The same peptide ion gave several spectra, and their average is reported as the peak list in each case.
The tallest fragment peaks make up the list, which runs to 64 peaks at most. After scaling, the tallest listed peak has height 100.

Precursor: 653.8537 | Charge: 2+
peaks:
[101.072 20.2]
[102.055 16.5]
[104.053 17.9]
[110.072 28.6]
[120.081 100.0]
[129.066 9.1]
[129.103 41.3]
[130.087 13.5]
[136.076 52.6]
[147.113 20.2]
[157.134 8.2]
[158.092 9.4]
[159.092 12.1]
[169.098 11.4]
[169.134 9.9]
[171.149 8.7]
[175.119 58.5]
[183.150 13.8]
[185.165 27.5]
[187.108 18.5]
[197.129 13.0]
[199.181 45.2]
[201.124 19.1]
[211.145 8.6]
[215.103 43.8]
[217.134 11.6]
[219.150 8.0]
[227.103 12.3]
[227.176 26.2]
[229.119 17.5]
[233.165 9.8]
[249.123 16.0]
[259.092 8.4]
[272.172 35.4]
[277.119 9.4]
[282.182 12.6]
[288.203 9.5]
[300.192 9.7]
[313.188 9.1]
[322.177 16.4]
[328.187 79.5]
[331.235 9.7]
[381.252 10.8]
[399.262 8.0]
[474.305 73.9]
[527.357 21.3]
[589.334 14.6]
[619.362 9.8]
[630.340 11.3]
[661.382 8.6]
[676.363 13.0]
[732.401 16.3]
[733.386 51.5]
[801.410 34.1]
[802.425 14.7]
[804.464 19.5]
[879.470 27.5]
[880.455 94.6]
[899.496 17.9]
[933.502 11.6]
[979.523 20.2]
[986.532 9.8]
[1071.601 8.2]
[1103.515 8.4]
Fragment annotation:
ion	m/z
y1 +R	175.119
y2 +L	288.203
y4 +SV	474.305
y5 +N(+0.98)	589.334
y6 +S	676.363
y7 +G	733.386
y8 +F	880.455
y9 +V	979.523
b2 +VD	215.103
b3 +L	328.187
y1-NH3	158.092
a2	187.108
a3	300.192
int DL-CO	201.124
int DL	229.119
imm(F)	120.081
Ranking: {"VDLVFGSN(+0.98)SVLR": "near certain"}
Mods: deamidation on N8
Chemical formula: C58H95N15O19
Bond coverage: 9 of 11

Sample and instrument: This one is from Escherichia coli. The data were collected using HCD fragmentation.